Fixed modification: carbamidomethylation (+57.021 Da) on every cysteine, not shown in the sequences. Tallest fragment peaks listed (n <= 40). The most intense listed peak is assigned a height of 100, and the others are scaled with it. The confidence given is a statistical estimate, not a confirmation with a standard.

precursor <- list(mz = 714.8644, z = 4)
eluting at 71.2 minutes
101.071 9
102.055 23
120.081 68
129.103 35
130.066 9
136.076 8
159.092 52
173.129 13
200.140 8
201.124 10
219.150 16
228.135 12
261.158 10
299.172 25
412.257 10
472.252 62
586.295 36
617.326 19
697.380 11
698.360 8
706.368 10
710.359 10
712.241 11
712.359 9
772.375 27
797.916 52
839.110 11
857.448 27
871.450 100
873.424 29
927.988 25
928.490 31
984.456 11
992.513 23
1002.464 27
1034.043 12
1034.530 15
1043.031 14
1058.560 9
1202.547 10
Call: LNALKPDNRIESEGGFIETWNPNNK (confidence 0.90)
PTMs: none | Theoretical neutral mass: 2855.4202 Da | Precursor error: +2.9 ppm | Matched intensity: 78% | Observed mass: 2855.428 Da
What each peak is:
102.055,immonium E
120.081,immonium F
129.103,y1-H2O
159.092,immonium W
200.140,a2
228.135,b2
261.158,y2
299.172,b3
412.257,b4
472.252,y4
586.295,y5
710.359,p-H2O++++
772.375,y6
797.916,b15++
871.450,b16++
873.424,y7
927.988,b17++
928.490,b17++ 13C
984.456,y8-H2O
992.513,b18++
1002.464,y8
1034.530,b19-NH3++
1043.031,b19++

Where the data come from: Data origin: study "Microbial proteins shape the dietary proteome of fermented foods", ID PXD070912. Sample conditions: material: tempeh; extract: SDS lysate, S-Trap tryptic peptides. Proteolysis: trypsin. Measured on Orbitrap Exploris 480 (HCD).